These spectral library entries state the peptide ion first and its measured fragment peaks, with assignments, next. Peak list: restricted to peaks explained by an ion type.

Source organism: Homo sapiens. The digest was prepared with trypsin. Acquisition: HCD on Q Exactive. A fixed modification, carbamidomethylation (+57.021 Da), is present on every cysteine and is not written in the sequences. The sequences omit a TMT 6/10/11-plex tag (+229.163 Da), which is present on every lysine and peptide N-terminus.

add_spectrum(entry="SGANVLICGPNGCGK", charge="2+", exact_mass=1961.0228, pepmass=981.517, peaks=[(1191.583, 29, "y9+"), (1101.591, 10, "b9+"), (1078.495, 86, "y8+"), (1044.563, 11, "b8+"), (973.001, 10, "parent-NH3++"), (918.465, 63, "y7+"), (884.541, 54, "b7+"), (861.446, 12, "y6+"), (771.458, 78, "b6+"), (658.370, 75, "b5+"), (650.348, 31, "y4+"), (630.377, 31, "a5+"), (559.303, 100, "b4+"), (531.309, 10, "a4+"), (433.296, 35, "y2+"), (417.267, 14, "a3+"), (230.170, 77, "intact tag")])
Confidence: 0.99